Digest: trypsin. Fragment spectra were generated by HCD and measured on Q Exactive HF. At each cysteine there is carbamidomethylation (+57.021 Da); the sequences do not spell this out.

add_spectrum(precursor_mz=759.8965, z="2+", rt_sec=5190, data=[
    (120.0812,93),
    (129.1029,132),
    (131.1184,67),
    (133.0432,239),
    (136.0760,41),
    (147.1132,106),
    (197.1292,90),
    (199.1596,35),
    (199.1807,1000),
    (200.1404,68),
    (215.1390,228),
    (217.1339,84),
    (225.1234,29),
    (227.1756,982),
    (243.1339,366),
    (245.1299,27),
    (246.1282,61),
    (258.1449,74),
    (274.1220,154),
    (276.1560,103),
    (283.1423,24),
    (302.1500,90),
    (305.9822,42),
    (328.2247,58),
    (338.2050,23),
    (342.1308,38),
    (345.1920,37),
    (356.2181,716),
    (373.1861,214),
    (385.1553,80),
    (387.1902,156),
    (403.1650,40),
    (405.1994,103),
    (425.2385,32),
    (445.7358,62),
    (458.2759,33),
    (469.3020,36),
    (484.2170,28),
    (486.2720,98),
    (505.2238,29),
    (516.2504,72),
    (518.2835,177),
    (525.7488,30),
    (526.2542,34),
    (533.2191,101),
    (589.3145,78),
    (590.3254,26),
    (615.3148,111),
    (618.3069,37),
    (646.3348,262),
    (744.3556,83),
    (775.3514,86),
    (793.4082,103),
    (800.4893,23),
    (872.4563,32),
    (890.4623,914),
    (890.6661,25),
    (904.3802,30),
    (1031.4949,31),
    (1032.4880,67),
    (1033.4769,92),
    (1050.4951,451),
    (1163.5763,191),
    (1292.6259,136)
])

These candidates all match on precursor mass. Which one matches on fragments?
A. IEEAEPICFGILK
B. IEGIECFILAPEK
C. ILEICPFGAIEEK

Choice C (ILEICPFGAIEEK).

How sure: 99%
Marked peaks: a_2 = 199.1807; b_2 = 227.1756; y_8 = 890.4623; b_3 = 356.2181; y_9 = 1050.4951; int(LE) = 243.1339; y_6 = 646.3348; immonium C(cam) = 133.0432; int(LE-CO) = 215.1390; int(PFGA) = 373.1861; y_10 = 1163.5763; y_4 = 518.2835; y_3-H2O = 387.1902; int(IC) = 274.1220; y_11 = 1292.6259; y_1-H2O = 129.1029; int(PFGAIE) = 615.3148; y_1 = 147.1132; y_3 = 405.1994; y_2 = 276.1560; y_7 = 793.4082; int(PFGAI) = 486.2720; immonium F = 120.0812; y_9-NH3 = 1033.4769; int(PFG) = 302.1500; int(PF-CO) = 217.1339; int(EIC-H2O) = 385.1553; y_5 = 589.3145; y_2-H2O = 258.1449; int(LEIC) = 516.2504; y_9-H2O = 1032.4880; y_8++ = 445.7358; int(IC-CO) = 246.1282; a_3 = 328.2247; int(EIC) = 403.1650; b_4 = 469.3020; y_9++ iso1 = 526.2542; y_8-H2O = 872.4563; y_9++ = 525.7488; int(LE-H2O) = 225.1234; int(PF) = 245.1299; b_3-H2O = 338.2050